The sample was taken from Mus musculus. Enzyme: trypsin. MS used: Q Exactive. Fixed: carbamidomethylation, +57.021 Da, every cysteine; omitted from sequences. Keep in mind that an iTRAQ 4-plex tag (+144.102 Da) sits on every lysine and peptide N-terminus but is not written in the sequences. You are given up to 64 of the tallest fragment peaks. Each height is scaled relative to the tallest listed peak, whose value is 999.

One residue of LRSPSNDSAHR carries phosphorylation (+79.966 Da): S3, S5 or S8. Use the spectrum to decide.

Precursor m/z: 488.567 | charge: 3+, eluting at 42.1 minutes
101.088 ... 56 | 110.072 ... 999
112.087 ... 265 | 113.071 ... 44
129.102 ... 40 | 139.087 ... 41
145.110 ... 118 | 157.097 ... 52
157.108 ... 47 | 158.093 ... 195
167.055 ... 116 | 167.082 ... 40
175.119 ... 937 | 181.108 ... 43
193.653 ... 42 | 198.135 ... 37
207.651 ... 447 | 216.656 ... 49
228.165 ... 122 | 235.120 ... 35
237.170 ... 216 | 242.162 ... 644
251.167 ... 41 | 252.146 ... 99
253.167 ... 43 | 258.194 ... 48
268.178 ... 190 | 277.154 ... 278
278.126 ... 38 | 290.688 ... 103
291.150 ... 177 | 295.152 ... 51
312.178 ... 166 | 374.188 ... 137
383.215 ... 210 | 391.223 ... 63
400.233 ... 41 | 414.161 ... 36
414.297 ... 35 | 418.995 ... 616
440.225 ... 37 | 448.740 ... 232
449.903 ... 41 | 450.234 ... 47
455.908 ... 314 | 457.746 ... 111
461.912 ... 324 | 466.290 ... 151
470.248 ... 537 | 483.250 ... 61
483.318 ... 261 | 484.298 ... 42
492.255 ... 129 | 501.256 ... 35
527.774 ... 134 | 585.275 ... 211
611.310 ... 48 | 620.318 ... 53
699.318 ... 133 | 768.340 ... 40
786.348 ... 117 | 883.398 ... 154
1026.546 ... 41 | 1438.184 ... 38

When tested against b_3 2+ at 291.150, y_7 at 786.348 and y_8 at 883.398, the placement at S3 holds and the placement at S5 does not. The modification must be on S3, not on S8, to fit b_3 2+ at 291.150, y_4 at 470.248 and y_5 at 585.275. The modification lies on S3, hence LRS(+79.97)PSNDSAHR.

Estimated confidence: 99%
Matched peaks: Imm-H 110.07, y_1 175.12, b_3-H3PO4 2+ 242.16, y_4 470.25, b_2 2+ 207.65, precursor-H3PO4 3+ 455.91, Imm-R-NH3 112.09, b_3-H3PO4 483.32, b_7-H3PO4 2+ 448.74, y_5 585.28, y_3 383.22, y_1-NH3 158.09, b_3 2+ 291.15, y_2 312.18, y_8 883.40, b_5-H2O 2+ 374.19, b_9-H3PO4 2+ 527.77, y_6 699.32, b_8-H3PO4 2+ 492.26, intact tag 145.11, y_7 786.35, b_4-H3PO4 2+ 290.69, b_6-H3PO4 2+ 391.22, y_2-NH3 295.15, b_1 258.19, y_1-H2O 157.11, y_7-H2O 768.34, int PSND 414.16, b_2 414.30